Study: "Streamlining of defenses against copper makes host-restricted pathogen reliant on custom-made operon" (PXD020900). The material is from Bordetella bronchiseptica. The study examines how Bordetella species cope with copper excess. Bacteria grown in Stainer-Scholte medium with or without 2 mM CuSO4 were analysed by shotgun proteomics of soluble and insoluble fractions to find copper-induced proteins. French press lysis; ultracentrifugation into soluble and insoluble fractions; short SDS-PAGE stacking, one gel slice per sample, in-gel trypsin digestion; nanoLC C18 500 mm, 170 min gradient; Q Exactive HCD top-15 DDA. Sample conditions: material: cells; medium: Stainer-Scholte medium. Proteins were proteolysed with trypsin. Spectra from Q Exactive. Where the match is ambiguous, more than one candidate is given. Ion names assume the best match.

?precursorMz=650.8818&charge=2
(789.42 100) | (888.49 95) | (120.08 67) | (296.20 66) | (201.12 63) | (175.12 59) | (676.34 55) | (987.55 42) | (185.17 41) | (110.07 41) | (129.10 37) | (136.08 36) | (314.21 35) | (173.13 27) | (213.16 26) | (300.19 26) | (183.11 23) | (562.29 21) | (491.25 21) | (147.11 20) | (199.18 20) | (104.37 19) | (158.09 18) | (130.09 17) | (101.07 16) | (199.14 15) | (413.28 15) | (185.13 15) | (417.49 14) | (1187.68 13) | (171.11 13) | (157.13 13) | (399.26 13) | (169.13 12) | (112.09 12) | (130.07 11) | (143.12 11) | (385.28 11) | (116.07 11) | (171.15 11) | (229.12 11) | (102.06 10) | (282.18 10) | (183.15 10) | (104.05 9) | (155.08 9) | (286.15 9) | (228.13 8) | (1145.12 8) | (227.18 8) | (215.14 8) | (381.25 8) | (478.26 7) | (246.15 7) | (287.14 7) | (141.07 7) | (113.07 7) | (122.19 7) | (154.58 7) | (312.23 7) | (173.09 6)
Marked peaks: 101.07 -> immonium Q; 112.09 -> immonium R-NH3; 158.09 -> y1-NH3; 171.15 -> internal VV-CO; 173.13 -> a2; 175.12 -> y1; 183.11 -> b2-H2O; 185.17 -> internal LV-CO; 199.14 -> internal VV; 201.12 -> b2; 213.16 -> internal LV; 228.13 -> internal LN; 282.18 -> internal SLV-H2O; 286.15 -> y2-NH3; 296.20 -> b3-H2O; 300.19 -> internal SLV; 312.23 -> internal LVV; 314.21 -> b3; 385.28 -> a4; 399.26 -> internal SLVV; 413.28 -> b4; 491.25 -> y4; 562.29 -> y5; 676.34 -> y6; 789.42 -> y7; 888.49 -> y8; 987.55 -> y9; 1187.68 -> y11
Rank 1: ISLVVLNASTQR
Certainty: near certain
Mods: none; Calculated monoisotopic mass: 1299.7510 Da; Bonds covered: 9 of 11; Species: Bordetella bronchiseptica; Observed mass: 1299.749 Da; Order taken from the database: S9-Q11